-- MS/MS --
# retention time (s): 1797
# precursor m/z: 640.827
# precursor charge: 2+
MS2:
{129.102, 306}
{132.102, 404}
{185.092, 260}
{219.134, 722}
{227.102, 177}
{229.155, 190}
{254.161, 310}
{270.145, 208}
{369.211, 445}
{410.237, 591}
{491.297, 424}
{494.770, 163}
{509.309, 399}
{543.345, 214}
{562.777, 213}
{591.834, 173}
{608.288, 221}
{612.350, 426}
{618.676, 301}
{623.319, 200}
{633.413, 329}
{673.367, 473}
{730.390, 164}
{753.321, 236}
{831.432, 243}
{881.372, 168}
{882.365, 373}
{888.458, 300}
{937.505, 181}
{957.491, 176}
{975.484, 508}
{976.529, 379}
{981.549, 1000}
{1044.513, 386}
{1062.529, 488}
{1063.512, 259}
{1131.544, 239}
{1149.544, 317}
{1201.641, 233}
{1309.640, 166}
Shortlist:
  KPYQGVGTGSSSL: 0.99
Molecular formula: C55H89N15O20
Share of listed intensity explained: 34%
Protein: VIP36-like protein (LMAN2L, Q9H0V9)
Location: 59-71
Species: Homo sapiens
Order not shown by the fragments: K1-V6
Marked peaks:
132.102 y1+
219.134 y2+
608.288 y7+
673.367 b6+
730.390 b7+
831.432 b8+
888.458 b9+
975.484 b10+
1062.529 b11+
1149.544 b12+
1044.513 b11-H2O+
1131.544 b12-H2O+

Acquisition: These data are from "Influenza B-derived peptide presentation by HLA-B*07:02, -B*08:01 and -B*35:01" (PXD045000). Sample source (organism): Homo sapiens. Sample details: strain: C1R.B*07:02; material: B-lymphoblastoid cells; genotype: transfected with HLA-B*07:02; treatment: uninfected; extract: HLA class I peptides immunopurified with W6/32 antibody; fraction: pool 1. Protease: none. Recorded on Q Exactive.